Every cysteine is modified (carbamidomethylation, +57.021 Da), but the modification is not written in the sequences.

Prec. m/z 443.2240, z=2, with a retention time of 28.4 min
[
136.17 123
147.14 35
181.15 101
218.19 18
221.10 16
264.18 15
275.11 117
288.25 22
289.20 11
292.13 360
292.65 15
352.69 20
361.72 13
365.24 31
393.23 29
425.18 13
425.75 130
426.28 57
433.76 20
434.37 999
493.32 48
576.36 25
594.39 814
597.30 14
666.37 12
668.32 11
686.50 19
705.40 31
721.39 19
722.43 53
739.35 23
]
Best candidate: YQTQFAK (0.99)
Calculated mass: 884.4392 Da; Precursor error: -6.5 ppm; Share of listed intensity explained: 78%; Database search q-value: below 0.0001; Protein match: Large ribosomal subunit protein uL18 C-terminal eukaryotes domain-containing protein (AB1Y20_023237, A0AB34JFM4); Neutral mass: 884.433 Da; Order taken from the database: Y1-Q2, Q4-F5
Ions assigned:
m/z 147.14: y1
m/z 218.19: y2
m/z 264.18: a2
m/z 275.11: b2-NH3
m/z 292.13: b2
m/z 352.69: y6-H2O++
m/z 393.23: b3
m/z 434.37: precursor-H2O++
m/z 576.36: y5-H2O
m/z 594.39: y5
m/z 668.32: b5
m/z 705.40: y6-NH3
m/z 721.39: b6-H2O
m/z 739.35: b6

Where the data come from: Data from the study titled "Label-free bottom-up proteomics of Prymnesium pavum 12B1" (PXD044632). Organism(s): Prymnesium parvum. Recorded for this sample: strain: 12B1; material: lyophilized cell pellet; extract: tryptic peptides (urea/SDS lysate). The digest was prepared with trypsin. The peptide ions were fragmented by CID; the mass spectrometer was Orbitrap Fusion. Fragments were measured at unit resolution, so match them within 0.5 m/z.